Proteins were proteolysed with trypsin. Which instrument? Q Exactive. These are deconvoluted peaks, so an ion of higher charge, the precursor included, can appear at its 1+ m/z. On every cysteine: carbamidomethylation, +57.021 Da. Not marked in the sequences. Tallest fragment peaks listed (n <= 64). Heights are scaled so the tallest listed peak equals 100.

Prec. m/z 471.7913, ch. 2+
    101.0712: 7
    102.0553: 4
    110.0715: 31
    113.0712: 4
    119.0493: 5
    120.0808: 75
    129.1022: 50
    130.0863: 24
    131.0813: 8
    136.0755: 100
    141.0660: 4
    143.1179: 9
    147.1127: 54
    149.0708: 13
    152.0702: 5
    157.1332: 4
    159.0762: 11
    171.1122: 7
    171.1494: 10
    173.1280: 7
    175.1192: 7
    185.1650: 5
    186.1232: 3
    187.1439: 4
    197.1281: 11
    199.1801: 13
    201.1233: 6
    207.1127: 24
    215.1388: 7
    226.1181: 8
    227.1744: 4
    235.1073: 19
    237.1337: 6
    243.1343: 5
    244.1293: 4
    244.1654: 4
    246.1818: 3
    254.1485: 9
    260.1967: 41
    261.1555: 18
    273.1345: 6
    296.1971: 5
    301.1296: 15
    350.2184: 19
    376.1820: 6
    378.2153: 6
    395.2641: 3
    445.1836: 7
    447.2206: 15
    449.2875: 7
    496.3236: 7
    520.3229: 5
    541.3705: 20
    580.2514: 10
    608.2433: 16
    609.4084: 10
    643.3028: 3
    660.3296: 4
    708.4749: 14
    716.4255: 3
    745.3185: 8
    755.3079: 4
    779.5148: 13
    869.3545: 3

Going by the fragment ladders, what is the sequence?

Neutral precursor mass: 941.568 Da, from m/z 471.7913 at charge 2+.

y ladder, starting at 19.018 for water plus a proton, read from the C-terminus:
y1 147.1127: +128.0949 = K
y2 260.1967: +113.0840 = L/I
y4 496.3236: +236.1269 = a gap that may be H + V (this step gives no order)
y5 609.4084: +113.0848 = L/I
y6 708.4749: +99.0665 = V
y7 779.5148: +71.0399 = A
From the end of the y ladder to the whole peptide (MH+): 163.06 = Y

Sequence with mass gaps: YAVL[236.1269]LK. L = Leu or Ile.

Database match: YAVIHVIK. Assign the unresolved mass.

236.1269 Da is HV, whose residues add up to 236.127.
The peptide's calculated mass is 941.570 Da.

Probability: 0.99
Assignments: 110.0715 imm H; 129.1022 y1-H2O; 130.0863 y1-NH3; 136.0755 imm Y; 143.1179 AV-CO internal; 147.1127 y1; 171.1122 AV internal; 207.1127 a2; 235.1073 b2; 237.1337 HV internal; 260.1967 y2; 350.2184 VIH internal; 449.2875 VIHV internal; 496.3236 y4; 609.4084 y5; 708.4749 y6; 779.5148 y7